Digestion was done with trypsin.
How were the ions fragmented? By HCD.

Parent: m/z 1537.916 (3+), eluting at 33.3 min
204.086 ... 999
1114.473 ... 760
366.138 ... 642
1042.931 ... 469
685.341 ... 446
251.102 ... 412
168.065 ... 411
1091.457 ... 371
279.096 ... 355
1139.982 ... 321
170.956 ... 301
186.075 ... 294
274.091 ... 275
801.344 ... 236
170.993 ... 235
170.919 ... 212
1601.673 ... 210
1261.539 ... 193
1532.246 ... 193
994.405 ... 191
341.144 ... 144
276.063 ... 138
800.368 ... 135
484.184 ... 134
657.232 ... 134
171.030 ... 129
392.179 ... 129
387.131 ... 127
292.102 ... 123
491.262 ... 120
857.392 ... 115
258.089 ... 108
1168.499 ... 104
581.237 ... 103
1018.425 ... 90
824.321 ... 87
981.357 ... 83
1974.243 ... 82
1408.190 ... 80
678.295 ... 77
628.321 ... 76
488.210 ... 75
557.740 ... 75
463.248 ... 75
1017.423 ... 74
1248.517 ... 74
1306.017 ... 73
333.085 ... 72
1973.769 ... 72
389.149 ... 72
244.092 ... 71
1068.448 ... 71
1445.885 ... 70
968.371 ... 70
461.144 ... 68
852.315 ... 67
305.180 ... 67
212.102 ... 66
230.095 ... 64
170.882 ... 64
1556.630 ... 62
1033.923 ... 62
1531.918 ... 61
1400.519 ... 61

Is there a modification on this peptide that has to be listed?
Affirmative: carbamidomethylation on C4, carbamidomethylation on C10, carbamidomethylation on C19, carbamidomethylation on C25, carbamidomethylation on C32, deamidation on N34 and carbamidomethylation on C37.

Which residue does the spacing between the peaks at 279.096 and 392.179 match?
The interval measures 113.083 and matches leucine or isoleucine (L/I), residue mass 113.084.

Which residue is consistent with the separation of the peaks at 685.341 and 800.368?
The spacing of 115.027 matches asparagine (N) with deamidation, whose residue mass is 115.027.

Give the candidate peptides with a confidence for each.
DYLC[Carbamidomethyl]DGQEDC[Carbamidomethyl]EDGSDELDC[Carbamidomethyl]GPPPPC[Carbamidomethyl]EPNEFPC[Carbamidomethyl]GN[Deamidated]GHC[Carbamidomethyl]ALK (confidence 0.99)

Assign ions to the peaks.
212.102 int. PN; 230.095 int. PC[Carbamidomethyl]-CO; 244.092 int. NE; 251.102 a2; 258.089 int. PC[Carbamidomethyl]; 276.063 int. C[Carbamidomethyl]D; 279.096 b2; 333.085 int. C[Carbamidomethyl]DG; 341.144 int. EPN; 387.131 int. PC[Carbamidomethyl]E; 389.149 int. LC[Carbamidomethyl]D; 392.179 b3; 461.144 int. C[Carbamidomethyl]DGQ; 484.184 int. PPC[Carbamidomethyl]E; 488.210 int. PNEF; 491.262 y4; 557.740 y10(2+); 581.237 int. PPPC[Carbamidomethyl]E; 628.321 y5; 685.341 y6; 800.368 y7; 801.344 y14(2+); 824.321 a7; 852.315 b7; 857.392 y8; 981.357 b8; 994.405 y17(2+); 1017.423 y9; 1018.425 y9 13C; 1033.923 y18-H2O(2+); 1042.931 y18(2+); 1091.457 y19(2+); 1114.473 y10; 1139.982 y20(2+); 1168.499 y21(2+); 1248.517 y22(2+); 1261.539 y11; 1306.017 y23(2+); 1531.918 prec-H2O(3+); 1532.246 prec-NH3(3+); 1556.630 y28(2+); 1601.673 y14

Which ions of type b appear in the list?
b2, b3, b7 and b8.